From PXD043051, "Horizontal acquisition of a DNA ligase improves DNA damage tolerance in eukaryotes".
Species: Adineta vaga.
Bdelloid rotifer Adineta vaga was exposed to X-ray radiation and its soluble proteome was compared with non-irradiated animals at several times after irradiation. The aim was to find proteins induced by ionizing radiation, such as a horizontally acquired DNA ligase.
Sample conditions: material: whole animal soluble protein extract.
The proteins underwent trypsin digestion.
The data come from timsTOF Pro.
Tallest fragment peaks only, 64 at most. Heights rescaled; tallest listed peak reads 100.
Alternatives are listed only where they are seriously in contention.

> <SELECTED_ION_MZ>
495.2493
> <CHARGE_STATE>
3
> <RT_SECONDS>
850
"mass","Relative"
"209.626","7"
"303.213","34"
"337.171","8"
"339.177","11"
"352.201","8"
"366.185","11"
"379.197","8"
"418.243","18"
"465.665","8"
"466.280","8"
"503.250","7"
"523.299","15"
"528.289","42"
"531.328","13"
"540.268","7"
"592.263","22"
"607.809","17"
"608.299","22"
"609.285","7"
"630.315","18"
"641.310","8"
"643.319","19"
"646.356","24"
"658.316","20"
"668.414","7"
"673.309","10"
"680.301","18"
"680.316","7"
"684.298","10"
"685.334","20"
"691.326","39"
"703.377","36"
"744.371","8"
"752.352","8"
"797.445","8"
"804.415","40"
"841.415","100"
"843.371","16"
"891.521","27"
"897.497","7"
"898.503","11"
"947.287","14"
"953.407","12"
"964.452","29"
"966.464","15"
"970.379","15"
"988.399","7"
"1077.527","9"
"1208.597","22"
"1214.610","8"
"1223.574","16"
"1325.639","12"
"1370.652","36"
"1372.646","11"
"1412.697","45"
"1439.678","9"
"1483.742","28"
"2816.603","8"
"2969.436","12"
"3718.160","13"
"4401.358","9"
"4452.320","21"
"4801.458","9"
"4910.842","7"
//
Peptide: IYGATHPTDPQQR (prob. 99%)
Chemical formula: C64H98N20O21
Theoretical neutral mass: 1482.7215 Da
Precursor error: +3.0 ppm
Explained intensity: 22%
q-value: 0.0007
Protein: Maltose/galactoside acetyltransferase domain-containing protein (XAT740_LOCUS9034, A0A814B085)
Residues whose order the peaks leave open: Y2-A4, T5-H6, P10-R13
Peak labels:
528.289: y(4)
744.371: y(6) +TD
540.268: y(9)(2+) +THP
1370.652: y(12) +YGA
643.319: b(6)
841.415: b(8) +PT
1483.742: prec